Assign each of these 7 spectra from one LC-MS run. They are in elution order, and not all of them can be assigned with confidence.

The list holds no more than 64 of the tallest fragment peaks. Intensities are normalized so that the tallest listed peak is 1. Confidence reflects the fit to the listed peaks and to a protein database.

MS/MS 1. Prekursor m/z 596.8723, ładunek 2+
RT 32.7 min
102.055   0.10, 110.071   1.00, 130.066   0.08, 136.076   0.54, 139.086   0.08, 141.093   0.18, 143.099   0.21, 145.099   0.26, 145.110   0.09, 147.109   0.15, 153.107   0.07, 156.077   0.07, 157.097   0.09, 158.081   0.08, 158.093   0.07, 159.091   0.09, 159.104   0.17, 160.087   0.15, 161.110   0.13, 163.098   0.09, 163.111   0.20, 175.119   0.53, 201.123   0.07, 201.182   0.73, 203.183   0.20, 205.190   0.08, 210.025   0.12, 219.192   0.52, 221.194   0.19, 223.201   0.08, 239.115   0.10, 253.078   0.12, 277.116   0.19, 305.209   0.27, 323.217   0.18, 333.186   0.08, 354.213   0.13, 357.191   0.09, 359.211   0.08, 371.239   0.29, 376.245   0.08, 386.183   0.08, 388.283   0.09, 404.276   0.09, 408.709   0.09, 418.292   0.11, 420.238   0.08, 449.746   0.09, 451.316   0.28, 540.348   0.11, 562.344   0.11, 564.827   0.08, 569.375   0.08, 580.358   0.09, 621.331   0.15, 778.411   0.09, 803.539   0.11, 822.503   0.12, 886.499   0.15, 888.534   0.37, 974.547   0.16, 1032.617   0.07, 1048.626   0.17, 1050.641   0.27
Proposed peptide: (ac)-AYLK(itraq8)PVR
Confidence in the match: moderate
Next best: nothing close
Peak identities:
102.055   0.10 (?), 110.071   1.00 (?), 130.066   0.08 (?), 136.076   0.54 (imm. Y), 139.086   0.08 (?), 141.093   0.18 (?), 143.099   0.21 (?), 145.099   0.26 (?), 145.110   0.09 (?), 147.109   0.15 (?), 153.107   0.07 (?), 156.077   0.07 (?), 157.097   0.09 (?), 158.081   0.08 (?), 158.093   0.07 (y1-NH3), 159.091   0.09 (?), 159.104   0.17 (?), 160.087   0.15 (?), 161.110   0.13 (?), 163.098   0.09 (?), 163.111   0.20 (?), 175.119   0.53 (y1), 201.123   0.07 (?), 201.182   0.73 (?), 203.183   0.20 (?), 205.190   0.08 (?), 210.025   0.12 (?), 219.192   0.52 (?), 221.194   0.19 (?), 223.201   0.08 (?), 239.115   0.10 (?), 253.078   0.12 (?), 277.116   0.19 (b2), 305.209   0.27 (?), 323.217   0.18 (?), 333.186   0.08 (?), 354.213   0.13 (y3-NH3), 357.191   0.09 (?), 359.211   0.08 (?), 371.239   0.29 (y3), 376.245   0.08 (?), 386.183   0.08 (?), 388.283   0.09 (?), 404.276   0.09 (?), 408.709   0.09 (?), 418.292   0.11 (?), 420.238   0.08 (?), 449.746   0.09 (?), 451.316   0.28 (?), 540.348   0.11 (y6^2+), 562.344   0.11 (?), 564.827   0.08 (?), 569.375   0.08 (?), 580.358   0.09 (?), 621.331   0.15 (?), 778.411   0.09 (?), 803.539   0.11 (y4), 822.503   0.12 (b4), 886.499   0.15 (?), 888.534   0.37 (?), 974.547   0.16 (?), 1032.617   0.07 (?), 1048.626   0.17 (?), 1050.641   0.27 (?)

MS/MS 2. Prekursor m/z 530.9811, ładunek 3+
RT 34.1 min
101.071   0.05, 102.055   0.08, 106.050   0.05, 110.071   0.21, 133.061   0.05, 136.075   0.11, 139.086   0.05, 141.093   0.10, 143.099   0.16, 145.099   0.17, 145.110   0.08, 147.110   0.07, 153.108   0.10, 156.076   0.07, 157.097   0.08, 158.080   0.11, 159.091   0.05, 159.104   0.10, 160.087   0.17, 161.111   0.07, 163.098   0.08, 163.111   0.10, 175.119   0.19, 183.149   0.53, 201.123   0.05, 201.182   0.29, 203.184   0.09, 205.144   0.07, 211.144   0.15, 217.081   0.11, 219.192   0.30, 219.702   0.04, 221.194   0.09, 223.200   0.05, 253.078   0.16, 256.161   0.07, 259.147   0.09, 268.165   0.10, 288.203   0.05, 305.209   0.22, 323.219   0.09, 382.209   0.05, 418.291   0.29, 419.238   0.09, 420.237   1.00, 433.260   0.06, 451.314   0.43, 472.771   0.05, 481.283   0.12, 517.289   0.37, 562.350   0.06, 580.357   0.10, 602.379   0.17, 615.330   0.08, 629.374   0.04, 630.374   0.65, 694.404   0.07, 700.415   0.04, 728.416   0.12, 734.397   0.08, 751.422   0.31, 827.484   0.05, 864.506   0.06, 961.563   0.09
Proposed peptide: (itraq8)-DPLPIGNEK(itraq8)
Confidence in the match: very strong
Next best: nothing close
Peak identities:
101.071   0.05 (?), 102.055   0.08 (imm. E), 106.050   0.05 (?), 110.071   0.21 (?), 133.061   0.05 (?), 136.075   0.11 (?), 139.086   0.05 (?), 141.093   0.10 (?), 143.099   0.16 (?), 145.099   0.17 (?), 145.110   0.08 (?), 147.110   0.07 (?), 153.108   0.10 (?), 156.076   0.07 (?), 157.097   0.08 (?), 158.080   0.11 (?), 159.091   0.05 (?), 159.104   0.10 (?), 160.087   0.17 (?), 161.111   0.07 (?), 163.098   0.08 (?), 163.111   0.10 (?), 175.119   0.19 (?), 183.149   0.53 (?), 201.123   0.05 (?), 201.182   0.29 (?), 203.184   0.09 (?), 205.144   0.07 (?), 211.144   0.15 (?), 217.081   0.11 (?), 219.192   0.30 (?), 219.702   0.04 (?), 221.194   0.09 (?), 223.200   0.05 (?), 253.078   0.16 (?), 256.161   0.07 (?), 259.147   0.09 (?), 268.165   0.10 (int. PIG), 288.203   0.05 (?), 305.209   0.22 (whole tag), 323.219   0.09 (?), 382.209   0.05 (int. PIGN), 418.291   0.29 (?), 419.238   0.09 (?), 420.237   1.00 (b1), 433.260   0.06 (?), 451.314   0.43 (y1), 472.771   0.05 (y6-NH3^2+), 481.283   0.12 (y6^2+), 517.289   0.37 (b2), 562.350   0.06 (y2-H2O), 580.357   0.10 (y2), 602.379   0.17 (a3), 615.330   0.08 (?), 629.374   0.04 (?), 630.374   0.65 (b3), 694.404   0.07 (y3), 700.415   0.04 (?), 728.416   0.12 (?), 734.397   0.08 (y4-NH3), 751.422   0.31 (y4), 827.484   0.05 (?), 864.506   0.06 (y5), 961.563   0.09 (y6)

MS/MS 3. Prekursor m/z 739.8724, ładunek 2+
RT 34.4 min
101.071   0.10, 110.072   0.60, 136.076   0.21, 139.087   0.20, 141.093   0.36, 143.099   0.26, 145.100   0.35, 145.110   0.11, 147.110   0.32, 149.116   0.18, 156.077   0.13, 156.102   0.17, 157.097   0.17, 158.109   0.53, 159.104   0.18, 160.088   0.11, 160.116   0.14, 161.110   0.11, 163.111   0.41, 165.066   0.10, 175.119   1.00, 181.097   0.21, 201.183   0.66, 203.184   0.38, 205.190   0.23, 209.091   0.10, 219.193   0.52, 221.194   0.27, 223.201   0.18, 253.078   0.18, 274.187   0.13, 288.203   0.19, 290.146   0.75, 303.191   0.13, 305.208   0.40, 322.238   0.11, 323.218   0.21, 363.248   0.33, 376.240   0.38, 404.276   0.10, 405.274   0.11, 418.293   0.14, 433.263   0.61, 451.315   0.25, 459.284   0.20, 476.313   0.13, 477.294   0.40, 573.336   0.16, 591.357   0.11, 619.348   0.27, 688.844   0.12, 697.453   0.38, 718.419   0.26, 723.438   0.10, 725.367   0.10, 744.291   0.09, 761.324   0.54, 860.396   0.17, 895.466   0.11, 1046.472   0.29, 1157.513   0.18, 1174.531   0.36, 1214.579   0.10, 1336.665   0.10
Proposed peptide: (itraq8)-QWVPVC(cam)DDR
Confidence in the match: moderate
Next best: nothing close
Peak identities:
101.071   0.10 (imm. Q), 110.072   0.60 (?), 136.076   0.21 (?), 139.087   0.20 (?), 141.093   0.36 (?), 143.099   0.26 (?), 145.100   0.35 (?), 145.110   0.11 (?), 147.110   0.32 (?), 149.116   0.18 (?), 156.077   0.13 (?), 156.102   0.17 (?), 157.097   0.17 (?), 158.109   0.53 (?), 159.104   0.18 (?), 160.088   0.11 (?), 160.116   0.14 (?), 161.110   0.11 (?), 163.111   0.41 (?), 165.066   0.10 (?), 175.119   1.00 (y1), 181.097   0.21 (?), 201.183   0.66 (?), 203.184   0.38 (?), 205.190   0.23 (?), 209.091   0.10 (?), 219.193   0.52 (?), 221.194   0.27 (?), 223.201   0.18 (?), 253.078   0.18 (?), 274.187   0.13 (?), 288.203   0.19 (?), 290.146   0.75 (y2), 303.191   0.13 (?), 305.208   0.40 (?), 322.238   0.11 (?), 323.218   0.21 (?), 363.248   0.33 (?), 376.240   0.38 (?), 404.276   0.10 (?), 405.274   0.11 (a1), 418.293   0.14 (?), 433.263   0.61 (?), 451.315   0.25 (?), 459.284   0.20 (?), 476.313   0.13 (?), 477.294   0.40 (?), 573.336   0.16 (?), 591.357   0.11 (a2), 619.348   0.27 (b2), 688.844   0.12 (?), 697.453   0.38 (?), 718.419   0.26 (b3), 723.438   0.10 (?), 725.367   0.10 (?), 744.291   0.09 (y6-NH3), 761.324   0.54 (y6), 860.396   0.17 (y7), 895.466   0.11 (?), 1046.472   0.29 (y8), 1157.513   0.18 (?), 1174.531   0.36 (?), 1214.579   0.10 (?), 1336.665   0.10 (?)

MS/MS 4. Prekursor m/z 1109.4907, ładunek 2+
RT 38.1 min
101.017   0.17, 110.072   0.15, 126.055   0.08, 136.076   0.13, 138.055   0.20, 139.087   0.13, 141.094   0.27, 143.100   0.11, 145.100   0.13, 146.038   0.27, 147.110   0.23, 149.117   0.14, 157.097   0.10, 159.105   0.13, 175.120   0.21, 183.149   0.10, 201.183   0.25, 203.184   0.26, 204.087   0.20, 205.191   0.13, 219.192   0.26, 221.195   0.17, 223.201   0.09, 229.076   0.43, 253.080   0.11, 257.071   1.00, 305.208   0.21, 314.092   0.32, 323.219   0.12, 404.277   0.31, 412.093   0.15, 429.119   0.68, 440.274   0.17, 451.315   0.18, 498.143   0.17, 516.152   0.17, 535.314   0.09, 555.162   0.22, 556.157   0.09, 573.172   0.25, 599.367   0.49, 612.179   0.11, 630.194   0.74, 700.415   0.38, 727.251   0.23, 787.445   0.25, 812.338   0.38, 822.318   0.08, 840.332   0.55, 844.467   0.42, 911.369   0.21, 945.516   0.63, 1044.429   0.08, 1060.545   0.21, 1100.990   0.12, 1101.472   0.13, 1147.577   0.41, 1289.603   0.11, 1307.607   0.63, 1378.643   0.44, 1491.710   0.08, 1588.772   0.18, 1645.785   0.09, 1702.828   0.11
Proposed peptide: unknown

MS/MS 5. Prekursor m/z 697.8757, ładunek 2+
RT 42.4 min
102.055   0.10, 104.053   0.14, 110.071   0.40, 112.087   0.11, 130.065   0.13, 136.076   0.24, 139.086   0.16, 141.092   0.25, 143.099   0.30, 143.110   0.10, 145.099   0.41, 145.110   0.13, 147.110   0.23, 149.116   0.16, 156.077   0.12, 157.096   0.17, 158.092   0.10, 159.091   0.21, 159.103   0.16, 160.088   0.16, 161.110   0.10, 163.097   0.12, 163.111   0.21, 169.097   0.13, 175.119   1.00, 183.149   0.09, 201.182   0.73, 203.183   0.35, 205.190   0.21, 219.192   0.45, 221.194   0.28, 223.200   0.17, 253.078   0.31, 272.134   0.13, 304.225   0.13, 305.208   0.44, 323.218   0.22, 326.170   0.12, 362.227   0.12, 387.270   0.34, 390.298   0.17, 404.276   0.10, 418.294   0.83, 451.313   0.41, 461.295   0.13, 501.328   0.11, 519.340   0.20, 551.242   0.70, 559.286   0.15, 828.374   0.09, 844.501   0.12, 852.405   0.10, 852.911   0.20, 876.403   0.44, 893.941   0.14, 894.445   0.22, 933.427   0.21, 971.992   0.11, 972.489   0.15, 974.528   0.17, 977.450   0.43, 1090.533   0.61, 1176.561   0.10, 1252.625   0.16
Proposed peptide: (itraq8)-ITPIDMMNR
Confidence in the match: weak
Next best: nothing close
Peak identities:
102.055   0.10 (?), 104.053   0.14 (imm. M), 110.071   0.40 (?), 112.087   0.11 (imm. R-NH3), 130.065   0.13 (?), 136.076   0.24 (?), 139.086   0.16 (?), 141.092   0.25 (?), 143.099   0.30 (?), 143.110   0.10 (?), 145.099   0.41 (?), 145.110   0.13 (?), 147.110   0.23 (?), 149.116   0.16 (?), 156.077   0.12 (?), 157.096   0.17 (?), 158.092   0.10 (y1-NH3), 159.091   0.21 (?), 159.103   0.16 (?), 160.088   0.16 (?), 161.110   0.10 (?), 163.097   0.12 (?), 163.111   0.21 (?), 169.097   0.13 (?), 175.119   1.00 (y1), 183.149   0.09 (?), 201.182   0.73 (?), 203.183   0.35 (?), 205.190   0.21 (?), 219.192   0.45 (?), 221.194   0.28 (?), 223.200   0.17 (?), 253.078   0.31 (?), 272.134   0.13 (y2-NH3), 304.225   0.13 (?), 305.208   0.44 (?), 323.218   0.22 (?), 326.170   0.12 (int. PID), 362.227   0.12 (?), 387.270   0.34 (?), 390.298   0.17 (a1), 404.276   0.10 (?), 418.294   0.83 (b1), 451.313   0.41 (?), 461.295   0.13 (?), 501.328   0.11 (b2-H2O), 519.340   0.20 (b2), 551.242   0.70 (y4), 559.286   0.15 (?), 828.374   0.09 (?), 844.501   0.12 (b5), 852.405   0.10 (?), 852.911   0.20 (?), 876.403   0.44 (y7), 893.941   0.14 (?), 894.445   0.22 (?), 933.427   0.21 (?), 971.992   0.11 (?), 972.489   0.15 (?), 974.528   0.17 (?), 977.450   0.43 (y8), 1090.533   0.61 (?), 1176.561   0.10 (?), 1252.625   0.16 (?)

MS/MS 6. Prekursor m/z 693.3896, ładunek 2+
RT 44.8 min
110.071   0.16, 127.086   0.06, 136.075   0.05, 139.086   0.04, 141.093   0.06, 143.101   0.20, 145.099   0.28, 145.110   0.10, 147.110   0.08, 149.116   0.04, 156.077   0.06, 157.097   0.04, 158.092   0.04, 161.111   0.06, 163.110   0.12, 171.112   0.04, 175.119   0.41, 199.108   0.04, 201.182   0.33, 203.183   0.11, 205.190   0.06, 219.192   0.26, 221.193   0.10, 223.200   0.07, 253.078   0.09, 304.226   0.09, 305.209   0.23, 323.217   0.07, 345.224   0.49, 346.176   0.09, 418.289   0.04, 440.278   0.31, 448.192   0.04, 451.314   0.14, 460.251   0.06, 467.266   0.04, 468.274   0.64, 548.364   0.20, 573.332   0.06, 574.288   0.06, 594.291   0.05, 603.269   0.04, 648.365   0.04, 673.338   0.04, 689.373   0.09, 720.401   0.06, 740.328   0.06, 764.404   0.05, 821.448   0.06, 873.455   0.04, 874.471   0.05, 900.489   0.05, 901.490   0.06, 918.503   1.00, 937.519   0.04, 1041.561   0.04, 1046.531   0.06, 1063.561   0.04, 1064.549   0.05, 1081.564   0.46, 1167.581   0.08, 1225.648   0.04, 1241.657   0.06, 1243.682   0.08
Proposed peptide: (itraq8)-YPTFIDAVR
Confidence in the match: very strong
Next best: nothing close
Peak identities:
110.071   0.16 (?), 127.086   0.06 (?), 136.075   0.05 (imm. Y), 139.086   0.04 (?), 141.093   0.06 (?), 143.101   0.20 (?), 145.099   0.28 (?), 145.110   0.10 (?), 147.110   0.08 (?), 149.116   0.04 (?), 156.077   0.06 (?), 157.097   0.04 (?), 158.092   0.04 (y1-NH3), 161.111   0.06 (?), 163.110   0.12 (?), 171.112   0.04 (int. AV), 175.119   0.41 (y1), 199.108   0.04 (int. PT), 201.182   0.33 (?), 203.183   0.11 (?), 205.190   0.06 (?), 219.192   0.26 (?), 221.193   0.10 (?), 223.200   0.07 (?), 253.078   0.09 (?), 304.226   0.09 (?), 305.209   0.23 (whole tag), 323.217   0.07 (?), 345.224   0.49 (y3), 346.176   0.09 (int. PTF), 418.289   0.04 (?), 440.278   0.31 (a1), 448.192   0.04 (?), 451.314   0.14 (?), 460.251   0.06 (y4), 467.266   0.04 (?), 468.274   0.64 (b1), 548.364   0.20 (?), 573.332   0.06 (y5), 574.288   0.06 (int. PTFID), 594.291   0.05 (?), 603.269   0.04 (?), 648.365   0.04 (b3-H2O), 673.338   0.04 (?), 689.373   0.09 (?), 720.401   0.06 (y6), 740.328   0.06 (?), 764.404   0.05 (?), 821.448   0.06 (y7), 873.455   0.04 (?), 874.471   0.05 (?), 900.489   0.05 (y8-H2O), 901.490   0.06 (y8-H2O iso1), 918.503   1.00 (y8), 937.519   0.04 (?), 1041.561   0.04 (b6), 1046.531   0.06 (?), 1063.561   0.04 (?), 1064.549   0.05 (?), 1081.564   0.46 (?), 1167.581   0.08 (?), 1225.648   0.04 (?), 1241.657   0.06 (?), 1243.682   0.08 (?)

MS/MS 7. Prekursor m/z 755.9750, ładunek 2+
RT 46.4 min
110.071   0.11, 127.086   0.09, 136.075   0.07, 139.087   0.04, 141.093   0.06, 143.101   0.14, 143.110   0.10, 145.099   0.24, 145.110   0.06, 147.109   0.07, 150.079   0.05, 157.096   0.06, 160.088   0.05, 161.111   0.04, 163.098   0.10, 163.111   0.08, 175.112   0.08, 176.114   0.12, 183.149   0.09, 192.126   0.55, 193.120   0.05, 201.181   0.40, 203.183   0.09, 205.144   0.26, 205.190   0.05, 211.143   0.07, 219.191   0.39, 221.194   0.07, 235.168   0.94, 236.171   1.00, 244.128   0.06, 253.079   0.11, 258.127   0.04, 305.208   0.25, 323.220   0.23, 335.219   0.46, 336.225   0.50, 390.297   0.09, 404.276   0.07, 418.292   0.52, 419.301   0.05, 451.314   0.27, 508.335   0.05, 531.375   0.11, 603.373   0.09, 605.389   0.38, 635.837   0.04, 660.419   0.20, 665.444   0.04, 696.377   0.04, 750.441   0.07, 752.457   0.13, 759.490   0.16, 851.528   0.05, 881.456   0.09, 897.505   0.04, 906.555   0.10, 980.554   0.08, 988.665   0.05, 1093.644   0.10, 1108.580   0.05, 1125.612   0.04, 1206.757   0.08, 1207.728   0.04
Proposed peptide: (itraq8)-LIEWTLK(itraq8)
Confidence in the match: weak
Next best: nothing close
Peak identities:
110.071   0.11 (?), 127.086   0.09 (?), 136.075   0.07 (?), 139.087   0.04 (?), 141.093   0.06 (?), 143.101   0.14 (?), 143.110   0.10 (?), 145.099   0.24 (?), 145.110   0.06 (?), 147.109   0.07 (?), 150.079   0.05 (?), 157.096   0.06 (?), 160.088   0.05 (?), 161.111   0.04 (?), 163.098   0.10 (?), 163.111   0.08 (?), 175.112   0.08 (?), 176.114   0.12 (?), 183.149   0.09 (?), 192.126   0.55 (?), 193.120   0.05 (?), 201.181   0.40 (?), 203.183   0.09 (?), 205.144   0.26 (?), 205.190   0.05 (?), 211.143   0.07 (?), 219.191   0.39 (?), 221.194   0.07 (?), 235.168   0.94 (?), 236.171   1.00 (?), 244.128   0.06 (?), 253.079   0.11 (?), 258.127   0.04 (?), 305.208   0.25 (whole tag), 323.220   0.23 (?), 335.219   0.46 (?), 336.225   0.50 (?), 390.297   0.09 (a1), 404.276   0.07 (?), 418.292   0.52 (b1), 419.301   0.05 (?), 451.314   0.27 (y1), 508.335   0.05 (?), 531.375   0.11 (b2), 603.373   0.09 (?), 605.389   0.38 (?), 635.837   0.04 (?), 660.419   0.20 (b3), 665.444   0.04 (y3), 696.377   0.04 (?), 750.441   0.07 (?), 752.457   0.13 (?), 759.490   0.16 (?), 851.528   0.05 (y4), 881.456   0.09 (?), 897.505   0.04 (?), 906.555   0.10 (?), 980.554   0.08 (y5), 988.665   0.05 (?), 1093.644   0.10 (y6), 1108.580   0.05 (?), 1125.612   0.04 (?), 1206.757   0.08 (?), 1207.728   0.04 (?)

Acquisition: The sample was obtained from Penaeus vannamei. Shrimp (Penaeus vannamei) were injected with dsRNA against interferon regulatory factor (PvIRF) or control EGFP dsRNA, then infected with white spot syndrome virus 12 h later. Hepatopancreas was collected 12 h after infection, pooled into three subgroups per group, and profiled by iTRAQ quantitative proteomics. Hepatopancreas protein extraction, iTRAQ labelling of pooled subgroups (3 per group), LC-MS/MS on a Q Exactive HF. Conditions of this sample: material: hepatopancreas; treatment: white spot syndrome virus infection; time: 12 h post infection. The proteins had been digested by trypsin. Data were collected on Q Exactive HF.